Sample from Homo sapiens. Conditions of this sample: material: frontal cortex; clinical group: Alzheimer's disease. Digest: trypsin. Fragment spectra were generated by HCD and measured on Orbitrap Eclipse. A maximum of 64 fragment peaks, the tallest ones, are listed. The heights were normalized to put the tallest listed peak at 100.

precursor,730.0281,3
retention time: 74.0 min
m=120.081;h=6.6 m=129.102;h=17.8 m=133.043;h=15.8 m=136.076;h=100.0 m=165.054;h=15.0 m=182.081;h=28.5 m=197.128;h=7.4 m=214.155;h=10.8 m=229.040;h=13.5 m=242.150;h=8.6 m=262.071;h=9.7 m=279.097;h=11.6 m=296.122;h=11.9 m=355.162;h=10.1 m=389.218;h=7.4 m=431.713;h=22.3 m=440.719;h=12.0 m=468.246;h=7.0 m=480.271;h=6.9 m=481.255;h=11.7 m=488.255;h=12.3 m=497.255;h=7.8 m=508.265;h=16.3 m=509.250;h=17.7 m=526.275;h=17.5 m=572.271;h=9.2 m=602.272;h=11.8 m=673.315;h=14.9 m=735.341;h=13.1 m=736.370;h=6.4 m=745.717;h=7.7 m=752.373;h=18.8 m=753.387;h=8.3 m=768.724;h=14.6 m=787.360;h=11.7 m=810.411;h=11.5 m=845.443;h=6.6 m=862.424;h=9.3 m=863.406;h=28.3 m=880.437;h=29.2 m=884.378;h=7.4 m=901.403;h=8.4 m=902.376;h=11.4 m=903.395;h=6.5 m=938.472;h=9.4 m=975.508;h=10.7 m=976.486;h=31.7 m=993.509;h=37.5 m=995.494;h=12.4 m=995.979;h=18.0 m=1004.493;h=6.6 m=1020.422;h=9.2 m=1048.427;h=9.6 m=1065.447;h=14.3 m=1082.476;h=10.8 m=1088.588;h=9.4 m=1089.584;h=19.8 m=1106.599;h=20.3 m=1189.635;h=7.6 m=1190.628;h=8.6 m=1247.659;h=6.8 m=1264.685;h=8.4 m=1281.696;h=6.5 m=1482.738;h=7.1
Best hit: QLFHPEQLITGKEDAANNY
Chance of being right: 50%
Next best: QIFHPEQLITGKEDAANNY (confidence 50%)
Neutral mass: 2187.062 Da
Interpreted peaks under the best match:
imm. F: 120.081
imm. Y: 136.076
y1: 182.081
a2: 214.155
b2: 242.150
y2-NH3: 279.097
y2: 296.122
int. PEQ: 355.162
b3: 389.218
b7-H2O++: 431.713
b7++: 440.719
int. PEQL: 468.246
b8-H2O++: 488.255
b8++: 497.255
b4-H2O: 508.265
b4-NH3: 509.250
b4: 526.275
b6-NH3: 735.341
b6: 752.373
b14-NH3++: 810.411
b7-H2O: 862.424
b7-NH3: 863.406
b7: 880.437
b17-NH3++: 938.472
b8-H2O: 975.508
b8-NH3: 976.486
b8: 993.509
b18-NH3++: 995.494
y10-NH3: 1065.447
y10: 1082.476
b9-H2O: 1088.588
b9-NH3: 1089.584
b9: 1106.599
b10-H2O: 1189.635
b10-NH3: 1190.628